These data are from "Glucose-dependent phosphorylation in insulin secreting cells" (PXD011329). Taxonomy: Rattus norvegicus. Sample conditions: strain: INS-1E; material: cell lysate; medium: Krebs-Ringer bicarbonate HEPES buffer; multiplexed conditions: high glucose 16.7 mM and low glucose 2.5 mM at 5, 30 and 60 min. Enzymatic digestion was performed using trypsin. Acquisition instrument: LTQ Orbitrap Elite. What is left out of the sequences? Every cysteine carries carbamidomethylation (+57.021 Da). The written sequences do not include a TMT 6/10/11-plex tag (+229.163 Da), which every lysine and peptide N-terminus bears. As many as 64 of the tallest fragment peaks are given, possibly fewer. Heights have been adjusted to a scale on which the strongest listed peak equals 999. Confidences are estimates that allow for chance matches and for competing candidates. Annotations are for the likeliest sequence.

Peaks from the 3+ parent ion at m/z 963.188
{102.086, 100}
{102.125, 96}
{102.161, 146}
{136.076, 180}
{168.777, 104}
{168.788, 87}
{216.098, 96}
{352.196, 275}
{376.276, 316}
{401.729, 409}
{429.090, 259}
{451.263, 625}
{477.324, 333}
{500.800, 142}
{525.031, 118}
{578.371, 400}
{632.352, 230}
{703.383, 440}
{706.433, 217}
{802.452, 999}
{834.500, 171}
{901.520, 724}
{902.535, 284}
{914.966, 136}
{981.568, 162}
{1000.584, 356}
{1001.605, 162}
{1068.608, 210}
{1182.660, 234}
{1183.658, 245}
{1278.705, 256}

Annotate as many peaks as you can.
y1 +K (376.276), y2 +T (477.324), y3 +T (578.371), y4 +Q (706.433), y5 +Q (834.500), y6 +F (981.568), y7 +S (1068.608), b4 (632.352), b5 +A (703.383), b6 +V (802.452), b7 +V (901.520), b8 +V (1000.584), TN internal (216.098), imm. Y (136.076)

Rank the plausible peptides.
DSTVAVVVYDITNVNSFQQTTK
Certainty: secure

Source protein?
Ras-related protein Rab-6A (Rab6a, Q9WVB1), residues 85 to 106; the same sequence is also encoded elsewhere (other genes: 1).

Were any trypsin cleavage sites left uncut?
No missed cleavages.